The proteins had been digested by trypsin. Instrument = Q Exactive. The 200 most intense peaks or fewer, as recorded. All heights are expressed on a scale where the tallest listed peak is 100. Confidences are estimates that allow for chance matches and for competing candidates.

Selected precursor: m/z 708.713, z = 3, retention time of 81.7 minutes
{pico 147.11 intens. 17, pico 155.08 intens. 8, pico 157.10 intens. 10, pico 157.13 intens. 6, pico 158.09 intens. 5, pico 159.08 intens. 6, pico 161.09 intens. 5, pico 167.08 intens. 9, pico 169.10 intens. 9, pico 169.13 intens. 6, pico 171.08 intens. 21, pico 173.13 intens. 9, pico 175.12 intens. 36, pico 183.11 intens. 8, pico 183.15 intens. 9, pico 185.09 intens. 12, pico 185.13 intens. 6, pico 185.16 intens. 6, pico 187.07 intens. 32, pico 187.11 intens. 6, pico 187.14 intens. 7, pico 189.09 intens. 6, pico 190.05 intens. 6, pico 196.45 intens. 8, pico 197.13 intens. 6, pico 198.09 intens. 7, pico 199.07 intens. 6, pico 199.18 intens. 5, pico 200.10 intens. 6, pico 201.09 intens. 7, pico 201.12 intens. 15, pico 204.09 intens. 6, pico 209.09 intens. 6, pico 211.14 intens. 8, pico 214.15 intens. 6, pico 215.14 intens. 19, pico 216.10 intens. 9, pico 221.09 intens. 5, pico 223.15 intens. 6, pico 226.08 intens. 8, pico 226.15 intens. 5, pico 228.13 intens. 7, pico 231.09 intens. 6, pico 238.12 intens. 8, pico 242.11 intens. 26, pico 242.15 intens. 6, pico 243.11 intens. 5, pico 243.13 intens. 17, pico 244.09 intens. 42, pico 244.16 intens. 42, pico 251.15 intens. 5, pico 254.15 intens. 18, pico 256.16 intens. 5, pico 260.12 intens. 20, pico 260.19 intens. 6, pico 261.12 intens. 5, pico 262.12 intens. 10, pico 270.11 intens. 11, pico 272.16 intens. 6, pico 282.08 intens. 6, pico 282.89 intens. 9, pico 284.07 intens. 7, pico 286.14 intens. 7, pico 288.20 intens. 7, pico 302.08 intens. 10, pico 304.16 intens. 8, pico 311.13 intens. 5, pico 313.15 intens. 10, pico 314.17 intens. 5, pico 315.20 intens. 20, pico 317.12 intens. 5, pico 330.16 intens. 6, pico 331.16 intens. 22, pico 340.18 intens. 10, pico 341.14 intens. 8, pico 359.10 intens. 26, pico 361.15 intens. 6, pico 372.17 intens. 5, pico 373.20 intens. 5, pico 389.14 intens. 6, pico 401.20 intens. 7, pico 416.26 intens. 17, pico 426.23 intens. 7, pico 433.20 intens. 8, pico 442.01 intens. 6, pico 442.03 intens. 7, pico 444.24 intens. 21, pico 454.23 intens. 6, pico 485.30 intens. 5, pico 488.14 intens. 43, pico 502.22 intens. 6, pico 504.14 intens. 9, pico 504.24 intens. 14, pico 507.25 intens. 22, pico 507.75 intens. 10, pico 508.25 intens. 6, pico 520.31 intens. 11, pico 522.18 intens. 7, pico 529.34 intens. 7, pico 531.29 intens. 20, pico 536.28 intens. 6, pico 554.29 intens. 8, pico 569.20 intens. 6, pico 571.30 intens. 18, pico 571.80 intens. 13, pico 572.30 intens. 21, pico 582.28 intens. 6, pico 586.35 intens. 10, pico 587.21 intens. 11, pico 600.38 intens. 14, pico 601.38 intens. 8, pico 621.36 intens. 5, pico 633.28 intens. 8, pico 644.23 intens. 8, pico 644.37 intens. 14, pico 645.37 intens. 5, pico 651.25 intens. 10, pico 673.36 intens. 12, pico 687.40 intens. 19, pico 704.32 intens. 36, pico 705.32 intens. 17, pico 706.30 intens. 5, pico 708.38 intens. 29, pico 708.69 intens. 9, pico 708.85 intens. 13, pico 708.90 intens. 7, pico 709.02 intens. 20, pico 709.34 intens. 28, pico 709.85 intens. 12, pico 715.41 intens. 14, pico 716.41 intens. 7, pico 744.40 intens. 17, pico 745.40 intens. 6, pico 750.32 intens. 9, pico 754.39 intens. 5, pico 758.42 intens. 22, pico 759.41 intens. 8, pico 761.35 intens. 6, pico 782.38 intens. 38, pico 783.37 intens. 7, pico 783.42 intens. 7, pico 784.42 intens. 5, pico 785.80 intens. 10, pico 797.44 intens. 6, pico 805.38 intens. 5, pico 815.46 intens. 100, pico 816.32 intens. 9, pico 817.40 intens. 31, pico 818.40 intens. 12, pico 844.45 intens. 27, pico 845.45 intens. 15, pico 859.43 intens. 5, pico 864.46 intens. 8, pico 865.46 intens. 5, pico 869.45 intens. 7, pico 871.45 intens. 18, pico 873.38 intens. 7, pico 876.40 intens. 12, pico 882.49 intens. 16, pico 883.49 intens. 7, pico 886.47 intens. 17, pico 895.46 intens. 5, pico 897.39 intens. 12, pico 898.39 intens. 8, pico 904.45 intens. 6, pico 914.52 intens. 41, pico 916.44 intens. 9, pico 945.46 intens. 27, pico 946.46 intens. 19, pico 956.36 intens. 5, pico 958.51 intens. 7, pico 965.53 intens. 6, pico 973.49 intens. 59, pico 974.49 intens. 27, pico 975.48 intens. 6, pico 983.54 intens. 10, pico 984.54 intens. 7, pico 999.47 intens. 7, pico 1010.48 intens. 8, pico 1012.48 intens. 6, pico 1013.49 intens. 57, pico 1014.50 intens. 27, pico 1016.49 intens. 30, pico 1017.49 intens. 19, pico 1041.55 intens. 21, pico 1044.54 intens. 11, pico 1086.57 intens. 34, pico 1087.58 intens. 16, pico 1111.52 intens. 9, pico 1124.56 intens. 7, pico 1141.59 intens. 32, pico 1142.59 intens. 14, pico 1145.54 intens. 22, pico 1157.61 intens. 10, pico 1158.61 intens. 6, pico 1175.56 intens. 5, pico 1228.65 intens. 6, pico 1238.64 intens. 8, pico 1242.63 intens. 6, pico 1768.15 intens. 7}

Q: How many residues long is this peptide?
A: The peptide is 19 residues long.

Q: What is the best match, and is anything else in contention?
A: TKVDPIEVTPSAQNIDIQR, very likely, 95%

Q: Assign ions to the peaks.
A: 175.12 [y1]; 1141.59 [y10]; 758.42 [y6]; 444.24 [b4]; 531.29 [y4]; 571.30 [y10^2]; 416.26 [y3]; 886.47 [y7]; 882.49 [b8]; 1142.59 [y10+i]; 644.37 [y5]; 571.80 [y10^2+i]; 1044.54 [y9]; 983.54 [b9]; 1238.64 [b12]; 869.45 [y7-17]; 783.42 [b7]; 426.23 [b4-18]; 883.49 [b8+i]; 1124.56 [y10-17]; 984.54 [b9+i]; 965.53 [b9-18]; 1242.63 [y11]; 314.17 [y5-17^2]; 158.09 [y1-17]; 784.42 [b7+i]; 645.37 [y5+i]
Probably mixed in: ASLEAQIAEAEER, charge 2, m/z 708.85; its peaks: 159.08 [b2]; 272.16 [b3]; 304.16 [y2]; 401.20 [b4]; 433.20 [y3]; 504.24 [y4]; 633.28 [y5]; 704.32 [y6]; 817.40 [y7]; 945.46 [y8]; 1016.49 [y9]; 1145.54 [y10]